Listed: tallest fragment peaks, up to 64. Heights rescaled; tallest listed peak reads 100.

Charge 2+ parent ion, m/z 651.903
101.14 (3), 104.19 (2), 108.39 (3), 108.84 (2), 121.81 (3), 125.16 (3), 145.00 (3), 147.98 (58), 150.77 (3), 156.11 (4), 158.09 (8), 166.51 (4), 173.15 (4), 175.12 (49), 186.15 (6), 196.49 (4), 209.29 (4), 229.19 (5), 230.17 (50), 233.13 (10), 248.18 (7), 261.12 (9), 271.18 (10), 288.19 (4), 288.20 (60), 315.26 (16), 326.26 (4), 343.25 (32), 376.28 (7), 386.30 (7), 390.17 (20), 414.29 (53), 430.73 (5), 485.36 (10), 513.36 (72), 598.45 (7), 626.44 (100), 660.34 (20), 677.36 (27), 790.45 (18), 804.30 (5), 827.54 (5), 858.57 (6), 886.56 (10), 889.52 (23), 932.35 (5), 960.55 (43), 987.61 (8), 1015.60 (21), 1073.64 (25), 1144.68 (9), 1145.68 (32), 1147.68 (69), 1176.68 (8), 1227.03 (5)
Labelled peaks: 158.09 -> y1-17; 175.12 -> y1; 230.17 -> whole tag; 233.13 -> int PY-28; 261.12 -> int PY; 271.18 -> y2-17; 288.20 -> y2; 315.26 -> a1; 343.25 -> b1; 386.30 -> a2; 390.17 -> int PYE; 414.29 -> b2; 485.36 -> a3; 513.36 -> b3; 598.45 -> a4; 626.44 -> b4; 660.34 -> y5-17; 677.36 -> y5; 790.45 -> y6; 858.57 -> a6; 886.56 -> b6; 889.52 -> y7; 960.55 -> y8; 987.61 -> a7; 1015.60 -> b7
Shortlist:
1) [TMT6plex]-LAVLPYELR (prob. 99%)
Mods: a TMT 6/10/11-plex tag on the N-terminus | Elemental formula: C59[13C]4H104N13[15N]O15 | From protein: RNA-binding protein NOB1 (NOB1, A0A8C0T7F4) | Protein positions: 46-54 | Taxon: Canis lupus | Stretches of unproven order: P5-Y6

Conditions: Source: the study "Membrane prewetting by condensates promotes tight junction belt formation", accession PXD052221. Species of origin: Canis lupus familiaris. Proteins were subjected to digestion with trypsin. Instrument of acquisition: Orbitrap Fusion Lumos.